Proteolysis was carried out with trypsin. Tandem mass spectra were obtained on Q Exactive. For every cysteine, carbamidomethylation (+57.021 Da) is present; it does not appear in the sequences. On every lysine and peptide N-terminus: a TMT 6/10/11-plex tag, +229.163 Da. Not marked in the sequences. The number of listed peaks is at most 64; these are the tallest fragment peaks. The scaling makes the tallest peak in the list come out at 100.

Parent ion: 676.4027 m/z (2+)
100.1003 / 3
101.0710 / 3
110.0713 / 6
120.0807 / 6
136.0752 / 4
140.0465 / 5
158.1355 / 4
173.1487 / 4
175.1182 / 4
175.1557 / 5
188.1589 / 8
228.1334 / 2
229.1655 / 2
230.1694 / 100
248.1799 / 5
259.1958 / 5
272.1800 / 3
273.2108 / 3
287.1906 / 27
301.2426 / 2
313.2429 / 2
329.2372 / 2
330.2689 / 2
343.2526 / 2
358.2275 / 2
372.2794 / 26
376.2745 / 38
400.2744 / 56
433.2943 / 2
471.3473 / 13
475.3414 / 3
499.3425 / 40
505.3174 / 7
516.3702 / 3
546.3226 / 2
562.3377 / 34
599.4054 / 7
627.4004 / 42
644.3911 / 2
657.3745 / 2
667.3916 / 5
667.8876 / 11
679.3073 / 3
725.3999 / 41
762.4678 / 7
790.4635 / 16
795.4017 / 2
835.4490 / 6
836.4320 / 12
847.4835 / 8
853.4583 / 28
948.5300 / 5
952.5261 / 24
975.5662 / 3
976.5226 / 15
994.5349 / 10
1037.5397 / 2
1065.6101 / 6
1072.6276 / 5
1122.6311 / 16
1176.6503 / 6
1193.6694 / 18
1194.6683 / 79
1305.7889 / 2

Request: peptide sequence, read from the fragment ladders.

A neutral mass of 1350.791 Da follows from the precursor at m/z 676.4027 with charge 2+.

From a start of water plus a proton (19.018), the y ions read from the C-terminal end:
y1 376.2745: +357.2567 = K(+229.16)
y2 505.3174: +129.0429 = E
y3 562.3377: +57.0203 = G
y4 725.3999: +163.0622 = Y
y5 853.4583: +128.0584 = Q
y6 952.5261: +99.0678 = V
y7 1065.6101: +113.0840 = L/I
From the end of the y ladder to the whole peptide (MH+): 286.19 = G with the terminal +229.16

Take a proton (1.007) as the start and read the b series from the N-terminus:
b1 287.1906: +286.1833 = G with the terminal +229.16
b2 400.2744: +113.0838 = L/I
b3 499.3425: +99.0681 = V
b4 627.4004: +128.0579 = Q
b5 790.4635: +163.0631 = Y
b6 847.4835: +57.0200 = G
b7 976.5226: +129.0391 = E
Last b ion to whole peptide (MH+, less water): 357.26 = K(+229.16)

Spectrum assigned to GLVQYGEK (calc. 1350.791 Da). Telling L from I takes more than these masses.

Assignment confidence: 99%
Peaks accounted for: 376.2745 y1 | 505.3174 y2 | 562.3377 y3 | 725.3999 y4 | 853.4583 y5 | 952.5261 y6 | 1065.6101 y7 | 287.1906 b1 | 400.2744 b2 | 499.3425 b3 | 627.4004 b4 | 790.4635 b5 | 847.4835 b6 | 976.5226 b7 | 835.4490 y5-18 | 836.4320 y5-17 | 259.1958 a1 | 372.2794 a2 | 471.3473 a3 | 599.4054 a4 | 762.4678 a5 | 948.5300 a7 | 667.3916 precursor-18^2 | 667.8876 precursor-17^2 | 228.1334 internal VQ | 101.0710 imm(Q) | 136.0752 imm(Y) | 230.1694 whole tag